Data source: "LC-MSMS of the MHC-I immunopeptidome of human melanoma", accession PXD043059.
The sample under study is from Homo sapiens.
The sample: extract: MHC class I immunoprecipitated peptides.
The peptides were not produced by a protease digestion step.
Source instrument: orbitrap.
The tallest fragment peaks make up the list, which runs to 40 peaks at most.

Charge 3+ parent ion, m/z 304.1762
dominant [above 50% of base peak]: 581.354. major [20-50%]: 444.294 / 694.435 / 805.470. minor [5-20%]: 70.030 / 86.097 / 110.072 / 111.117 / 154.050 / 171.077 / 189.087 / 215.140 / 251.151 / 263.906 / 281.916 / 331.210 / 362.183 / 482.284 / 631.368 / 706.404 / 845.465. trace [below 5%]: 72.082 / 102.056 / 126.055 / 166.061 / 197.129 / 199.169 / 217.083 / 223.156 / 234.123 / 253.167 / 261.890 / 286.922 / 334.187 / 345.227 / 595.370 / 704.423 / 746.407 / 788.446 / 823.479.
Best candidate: SELHLRGV
Certainty: 0.99
Other possibilities: none
PTMs: none; Formula: C39H67N13O12; Calculated mass: 909.5032 Da; Error: +3.9 ppm; Matched intensity: 66%; Bond coverage: 5 of 7; Neutral mass: 909.507 Da; Order not fixed by the main ion series: R6-V8
Fragment matches:
72.082 imm. V
86.097 imm. L/I
102.056 imm. E
110.072 imm. H
189.087 a2
217.083 b2
223.156 int. LH-CO
251.151 int. LH
331.210 y3
444.294 y4
581.354 y5
694.435 y6
805.470 y7-H2O
823.479 y7